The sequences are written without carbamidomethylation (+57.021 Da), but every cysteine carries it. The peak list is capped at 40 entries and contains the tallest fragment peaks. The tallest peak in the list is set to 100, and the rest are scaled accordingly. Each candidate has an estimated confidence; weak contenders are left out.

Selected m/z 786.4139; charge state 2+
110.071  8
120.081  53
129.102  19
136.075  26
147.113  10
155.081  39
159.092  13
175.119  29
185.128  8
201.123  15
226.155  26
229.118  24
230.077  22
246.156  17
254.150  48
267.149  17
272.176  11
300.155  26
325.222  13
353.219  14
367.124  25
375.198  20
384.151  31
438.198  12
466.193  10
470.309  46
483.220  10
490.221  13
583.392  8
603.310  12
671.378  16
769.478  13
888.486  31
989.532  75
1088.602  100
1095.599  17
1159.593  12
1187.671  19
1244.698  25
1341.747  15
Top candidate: LDAIDQM(ox)WLPVVR - 0.99
Modifications: oxidation on M7; Formula: C71H114N18O20S; Theoretical neutral mass: 1570.8177 Da; Mass error: -2.9 ppm; Species: Mus musculus
Peak assignments:
159.092  imm(W)
175.119  y1
201.123  a2
229.118  b2
300.155  b3
470.309  y4
583.392  y5
769.478  y6
1095.599  y9-CH4SO
1159.593  y9

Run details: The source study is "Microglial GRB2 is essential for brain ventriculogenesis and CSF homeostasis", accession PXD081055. Source organism: Mus musculus. Experimental condition: material: whole brain; genotype: wild type (Grb2 fl/fl control). Protein cleavage by trypsin. How were the spectra acquired? On Q Exactive Plus, using HCD.